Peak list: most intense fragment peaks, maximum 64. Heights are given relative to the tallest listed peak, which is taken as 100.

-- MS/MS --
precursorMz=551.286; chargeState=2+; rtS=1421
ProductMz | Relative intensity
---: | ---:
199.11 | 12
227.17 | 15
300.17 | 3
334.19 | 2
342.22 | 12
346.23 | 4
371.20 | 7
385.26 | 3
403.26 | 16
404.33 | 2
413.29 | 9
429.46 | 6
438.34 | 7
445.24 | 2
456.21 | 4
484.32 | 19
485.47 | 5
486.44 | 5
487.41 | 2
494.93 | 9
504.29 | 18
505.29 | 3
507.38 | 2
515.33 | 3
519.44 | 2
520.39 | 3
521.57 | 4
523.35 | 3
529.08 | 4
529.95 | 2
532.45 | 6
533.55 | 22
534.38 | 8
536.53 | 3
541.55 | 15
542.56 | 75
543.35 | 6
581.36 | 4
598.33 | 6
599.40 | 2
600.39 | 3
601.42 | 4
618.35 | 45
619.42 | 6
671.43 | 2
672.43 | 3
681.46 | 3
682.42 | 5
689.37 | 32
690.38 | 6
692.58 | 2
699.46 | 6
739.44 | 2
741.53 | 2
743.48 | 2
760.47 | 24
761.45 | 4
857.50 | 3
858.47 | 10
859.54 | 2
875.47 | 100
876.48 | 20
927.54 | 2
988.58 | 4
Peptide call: ILDAANTGGNR
Assignment confidence: high, 99%
Molecular formula: C44H76N16O17
Calculated monoisotopic mass: 1100.5574 Da
Matched intensity: 78%
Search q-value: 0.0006
Protein: MutS domain V (SAMN02745229_01046, A0A1M5WK65)
Protein's organism: Butyrivibrio fibrisolvens
Order not fixed by the main ion series: G9-N10
Fragment assignments:
199.11: a(2)
227.17: b(2)
342.22: b(3)
346.23: y(3)
403.26: y(4)
404.33: y(4) isotope
413.29: b(4)
484.32: b(5)
485.47: b(5) isotope
494.93: y(10) 2+
504.29: y(5)
505.29: y(5) isotope
542.56: parent-H2O 2+
581.36: b(6)-NH3
598.33: b(6)
599.40: b(6) isotope
600.39: y(6)-H2O
618.35: y(6)
619.42: y(6) isotope
672.43: y(7)-NH3
681.46: b(7)-H2O
682.42: b(7)-NH3
689.37: y(7)
690.38: y(7) isotope
699.46: b(7)
739.44: b(8)-NH3
743.48: y(8)-NH3
760.47: y(8)
761.45: y(8) isotope
857.50: y(9)-H2O
858.47: y(9)-NH3
859.54: y(9)-NH3 isotope
875.47: y(9)
876.48: y(9) isotope
927.54: b(10)
988.58: y(10)

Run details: The sample: medium: YCFA medium. The peptides come from proteins digested with trypsin. Dissociation method: CID. MS2 resolution: low (0.5 m/z tolerance).